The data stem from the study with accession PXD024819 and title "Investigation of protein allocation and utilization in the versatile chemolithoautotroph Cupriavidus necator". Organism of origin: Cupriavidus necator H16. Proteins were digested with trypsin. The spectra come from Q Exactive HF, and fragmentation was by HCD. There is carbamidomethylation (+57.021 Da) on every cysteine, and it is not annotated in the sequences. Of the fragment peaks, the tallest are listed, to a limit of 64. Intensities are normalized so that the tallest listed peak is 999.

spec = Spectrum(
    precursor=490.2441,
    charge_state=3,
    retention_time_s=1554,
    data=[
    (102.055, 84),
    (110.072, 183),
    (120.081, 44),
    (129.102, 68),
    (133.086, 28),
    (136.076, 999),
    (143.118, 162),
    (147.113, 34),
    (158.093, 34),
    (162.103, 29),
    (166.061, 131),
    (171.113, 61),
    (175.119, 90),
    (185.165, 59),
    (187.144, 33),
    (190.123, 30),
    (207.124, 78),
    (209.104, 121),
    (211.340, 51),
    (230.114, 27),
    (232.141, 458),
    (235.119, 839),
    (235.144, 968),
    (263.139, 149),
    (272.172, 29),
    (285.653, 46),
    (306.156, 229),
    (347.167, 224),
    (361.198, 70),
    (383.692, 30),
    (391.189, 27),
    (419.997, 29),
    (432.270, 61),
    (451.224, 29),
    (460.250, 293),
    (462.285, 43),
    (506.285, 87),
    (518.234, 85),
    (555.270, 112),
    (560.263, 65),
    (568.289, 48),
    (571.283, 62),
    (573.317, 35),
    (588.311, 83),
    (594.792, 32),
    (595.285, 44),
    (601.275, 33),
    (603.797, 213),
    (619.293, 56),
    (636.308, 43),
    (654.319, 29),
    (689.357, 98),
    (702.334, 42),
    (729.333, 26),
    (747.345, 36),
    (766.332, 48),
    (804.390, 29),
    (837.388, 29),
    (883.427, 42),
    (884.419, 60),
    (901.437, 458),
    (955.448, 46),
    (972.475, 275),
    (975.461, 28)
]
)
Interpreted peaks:
* 175.119 = y1
* 232.141 = y2
* 347.167 = y3
* 460.250 = y4
* 588.311 = y5
* 689.357 = y6
* 804.390 = y7
* 901.437 = y8
* 451.224 = y8²⁺
* 972.475 = y9
* 555.270 = y10²⁺
* 603.797 = y11²⁺
* 263.139 = b2
* 568.289 = b5
* 619.293 = b11²⁺
* 158.093 = y1-NH3
* 571.283 = y5-NH3
* 285.653 = y5-H2O²⁺
* 883.427 = y8-H2O
* 884.419 = y8-NH3
* 955.448 = y9-NH3
* 594.792 = y11-H2O²⁺
* 595.285 = y11-NH3²⁺
* 235.144 = a2
* 207.124 = PH-CO internal
* 209.104 = HA internal
* 230.114 = TQ internal
* 235.119 = PH internal
* 306.156 = PHA internal
* 518.234 = PHAPD internal
* 110.072 = imm(H)
* 136.076 = imm(Y)
Matches:
  YVPHAPDTQLDGR (confidence 0.99)
Bonds covered: 11 of 12
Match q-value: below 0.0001
From protein: LysM peptidoglycan-binding domain-containing protein (H16_A3701, Q0K5G4)
Precursor neutral mass: 1467.710 Da
Stretches of unproven order: Y1-V2